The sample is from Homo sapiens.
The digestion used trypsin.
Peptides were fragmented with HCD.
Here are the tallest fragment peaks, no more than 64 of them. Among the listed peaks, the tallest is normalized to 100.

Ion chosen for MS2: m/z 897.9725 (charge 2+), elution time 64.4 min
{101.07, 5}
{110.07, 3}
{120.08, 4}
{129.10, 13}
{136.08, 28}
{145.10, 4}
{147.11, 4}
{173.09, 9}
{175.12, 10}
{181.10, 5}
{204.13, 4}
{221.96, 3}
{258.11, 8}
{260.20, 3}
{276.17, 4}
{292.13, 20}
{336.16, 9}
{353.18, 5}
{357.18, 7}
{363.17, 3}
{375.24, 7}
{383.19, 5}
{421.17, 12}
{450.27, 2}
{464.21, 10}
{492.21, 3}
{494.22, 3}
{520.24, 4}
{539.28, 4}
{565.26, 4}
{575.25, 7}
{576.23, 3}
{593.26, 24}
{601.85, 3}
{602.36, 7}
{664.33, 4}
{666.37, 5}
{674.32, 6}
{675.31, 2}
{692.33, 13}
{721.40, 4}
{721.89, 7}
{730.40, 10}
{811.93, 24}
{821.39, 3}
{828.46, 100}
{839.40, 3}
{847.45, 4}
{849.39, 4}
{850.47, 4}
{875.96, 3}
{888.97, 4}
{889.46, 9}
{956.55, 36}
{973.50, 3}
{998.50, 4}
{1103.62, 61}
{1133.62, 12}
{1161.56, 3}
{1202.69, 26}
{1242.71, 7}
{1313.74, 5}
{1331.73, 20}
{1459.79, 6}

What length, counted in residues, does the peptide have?
It contains 15 residues.

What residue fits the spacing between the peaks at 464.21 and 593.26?
The distance between the peaks is 129.05, which fits the residue mass of glutamate (E), 129.04.

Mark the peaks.
y_1 +R 175.12 | y_3 +SL 375.24 | y_5 +NI 602.36 | y_7 +PE 828.46 | y_8 +K 956.55 | y_9 +F 1103.62 | y_10 +V 1202.69 | y_10^2 601.85 | y_11 +E 1331.73 | y_11^2 666.37 | y_12 +Q 1459.79 | y_12^2 730.40 | y_13^2 +Y 811.93 | y_14^2 +A 847.45 | b_2 +TA 173.09 | b_3 +Y 336.16 | b_4 +Q 464.21 | b_5 +E 593.26 | b_6 +V 692.33 | b_7 +F 839.40 | y_12-H2O^2 721.40 | y_12-NH3^2 721.89 | b_5-H2O 575.25 | b_5-NH3 576.23 | b_6-H2O 674.32 | b_7-H2O 821.39 | a_2 145.10 | a_5 565.26 | a_6 664.33 | precursor-H2O^2 888.97 | precursor-NH3^2 889.46 | internal QE 258.11 | internal FK 276.17 | internal YQ 292.13 | internal QEV 357.18 | internal AYQ 363.17 | internal YQE 421.17 | internal AYQE 492.21 | internal YQEV 520.24 | Imm-Q 101.07 | Imm-F 120.08 | Imm-Y 136.08

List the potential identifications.
TAYQEVFKPENISLR 99%